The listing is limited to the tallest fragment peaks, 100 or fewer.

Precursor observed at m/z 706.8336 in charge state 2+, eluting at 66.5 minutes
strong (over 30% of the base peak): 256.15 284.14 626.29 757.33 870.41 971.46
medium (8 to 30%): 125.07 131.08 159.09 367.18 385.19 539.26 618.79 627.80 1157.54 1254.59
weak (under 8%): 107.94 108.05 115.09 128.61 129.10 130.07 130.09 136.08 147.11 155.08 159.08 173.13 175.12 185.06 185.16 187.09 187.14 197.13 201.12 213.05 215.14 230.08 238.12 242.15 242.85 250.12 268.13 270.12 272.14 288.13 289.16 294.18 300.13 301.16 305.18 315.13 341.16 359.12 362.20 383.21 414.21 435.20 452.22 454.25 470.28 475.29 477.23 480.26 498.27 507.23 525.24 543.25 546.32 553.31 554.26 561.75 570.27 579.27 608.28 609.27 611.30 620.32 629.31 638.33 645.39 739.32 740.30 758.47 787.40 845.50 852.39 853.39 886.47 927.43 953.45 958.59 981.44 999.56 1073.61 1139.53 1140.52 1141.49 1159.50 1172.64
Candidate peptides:
1) SAPWTLMSSYNR [almost certain, 99%]
Error: -2.0 ppm; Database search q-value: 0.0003; Protein: Exo-1,4-beta glucosidase (PBR_0352, D8DY03); Location: 233-244; Observed mass: 1411.653 Da
Assignments: 131.08 is a_2, 136.08 is immonium Y, 159.08 is b_2, 159.09 is immonium W, 175.12 is y_1, 187.14 is internal TL-CO, 197.13 is internal TL-H2O, 215.14 is internal TL, 238.12 is b_3-H2O, 256.15 is internal PW-CO, 270.12 is internal WT-H2O, 272.14 is y_2-NH3, 284.14 is internal PW, 288.13 is internal WT, 289.16 is y_2, 367.18 is internal PWT-H2O, 385.19 is internal PWT, 435.20 is y_3-NH3, 477.23 is y_8-H2O^2+, 498.27 is internal PWTL, 525.24 is b_5-H2O, 539.26 is y_4, 543.25 is b_5, 570.27 is y_9-H2O^2+, 579.27 is y_9^2+, 608.28 is y_5-H2O, 609.27 is y_5-NH3, 618.79 is y_10-H2O^2+, 626.29 is y_5, 627.80 is y_10^2+, 629.31 is internal PWTLM, 638.33 is b_6-H2O, 739.32 is y_6-H2O, 740.30 is y_6-NH3, 757.33 is y_6, 852.39 is y_7-H2O, 853.39 is y_7-NH3, 870.41 is y_7, 953.45 is y_8-H2O, 971.46 is y_8, 1139.53 is y_9-H2O, 1140.52 is y_9-NH3, 1157.54 is y_9, 1254.59 is y_10
Apparently also in the isolation window: DNEQNSNKLDISLVALGGTK/3 at m/z 706.03, with 147.11 is y_1, 230.08 is b_2, 305.18 is y_3, 359.12 is b_3, 362.20 is y_4, 475.29 is y_5, 546.32 is y_6, 645.39 is y_7, 758.47 is y_8, 845.50 is y_9, 958.59 is y_10, 1073.61 is y_11

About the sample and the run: The origin of the sample is Segatella baroniae B14. Recorded for this sample: strain: B14; material: cells; medium: M2-B. Protein digestion was performed with trypsin. The instrument was Q Exactive HF, and the fragmentation method was HCD.